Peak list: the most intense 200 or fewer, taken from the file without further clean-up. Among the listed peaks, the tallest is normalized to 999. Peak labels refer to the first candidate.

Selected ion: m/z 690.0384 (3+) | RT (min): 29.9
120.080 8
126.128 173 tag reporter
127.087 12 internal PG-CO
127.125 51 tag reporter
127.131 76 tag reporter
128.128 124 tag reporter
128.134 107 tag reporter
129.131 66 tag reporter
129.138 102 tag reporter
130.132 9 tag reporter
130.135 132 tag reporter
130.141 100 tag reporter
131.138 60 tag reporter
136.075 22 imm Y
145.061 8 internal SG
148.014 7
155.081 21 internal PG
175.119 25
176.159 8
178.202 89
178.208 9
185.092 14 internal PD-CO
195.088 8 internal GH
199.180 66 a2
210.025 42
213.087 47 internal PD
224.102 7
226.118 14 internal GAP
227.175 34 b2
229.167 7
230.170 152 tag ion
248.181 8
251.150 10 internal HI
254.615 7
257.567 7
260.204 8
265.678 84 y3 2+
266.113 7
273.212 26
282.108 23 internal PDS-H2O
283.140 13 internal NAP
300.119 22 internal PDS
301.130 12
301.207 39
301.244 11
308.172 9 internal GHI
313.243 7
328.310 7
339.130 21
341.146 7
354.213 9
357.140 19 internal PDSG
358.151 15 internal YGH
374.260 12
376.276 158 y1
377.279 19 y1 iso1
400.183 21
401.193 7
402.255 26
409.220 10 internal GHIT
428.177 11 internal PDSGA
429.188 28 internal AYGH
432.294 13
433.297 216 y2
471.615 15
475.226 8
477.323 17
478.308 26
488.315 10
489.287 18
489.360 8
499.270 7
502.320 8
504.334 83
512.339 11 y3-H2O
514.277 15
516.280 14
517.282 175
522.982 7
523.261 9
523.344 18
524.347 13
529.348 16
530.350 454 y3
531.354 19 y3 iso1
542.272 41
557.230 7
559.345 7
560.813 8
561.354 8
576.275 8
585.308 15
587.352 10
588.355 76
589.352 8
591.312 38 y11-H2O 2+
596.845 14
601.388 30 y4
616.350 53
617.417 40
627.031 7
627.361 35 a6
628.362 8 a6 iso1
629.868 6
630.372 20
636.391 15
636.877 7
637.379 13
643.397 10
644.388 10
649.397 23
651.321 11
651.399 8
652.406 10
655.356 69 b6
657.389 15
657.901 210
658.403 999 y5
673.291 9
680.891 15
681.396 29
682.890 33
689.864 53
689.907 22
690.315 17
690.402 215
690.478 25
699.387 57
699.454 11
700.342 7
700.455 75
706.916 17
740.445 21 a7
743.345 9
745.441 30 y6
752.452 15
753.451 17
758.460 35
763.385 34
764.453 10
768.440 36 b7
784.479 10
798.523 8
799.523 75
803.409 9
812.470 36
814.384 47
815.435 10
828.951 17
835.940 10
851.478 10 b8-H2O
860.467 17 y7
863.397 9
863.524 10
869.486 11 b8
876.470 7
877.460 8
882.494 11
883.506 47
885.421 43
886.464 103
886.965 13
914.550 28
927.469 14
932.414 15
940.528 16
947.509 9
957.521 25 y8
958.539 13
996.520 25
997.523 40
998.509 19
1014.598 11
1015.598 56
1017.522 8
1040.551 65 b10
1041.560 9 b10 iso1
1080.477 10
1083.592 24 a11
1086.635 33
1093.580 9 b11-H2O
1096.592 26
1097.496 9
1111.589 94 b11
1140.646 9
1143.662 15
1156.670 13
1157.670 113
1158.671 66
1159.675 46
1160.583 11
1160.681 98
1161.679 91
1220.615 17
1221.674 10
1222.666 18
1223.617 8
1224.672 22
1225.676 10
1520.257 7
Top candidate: LIAYGHITGNAPDSGAPGK[+229.1629] - 0.99
PTMs: a TMT 6/10/11-plex tag on K19 | Calculated mass: 2067.0952 Da | Bond coverage: 13 of 18 | From protein: Brefeldin A-inhibited guanine nucleotide-exchange protein 2 (Arfgef2, A2A5R2) | Location: 94-112 | Protein's organism: Mus musculus

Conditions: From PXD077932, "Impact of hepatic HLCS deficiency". Taxon: Mus musculus. Sample details: run type: fraction series; material: liver; genotype: Hlcs floxed; time: 24 h fasted; tmt mix: eGFP-injected control and iCre-injected Hlcs liver knockout; fraction: 2. Digestion of the proteins employed trypsin. The peptide ions were fragmented by HCD; the mass spectrometer was Orbitrap Fusion Lumos.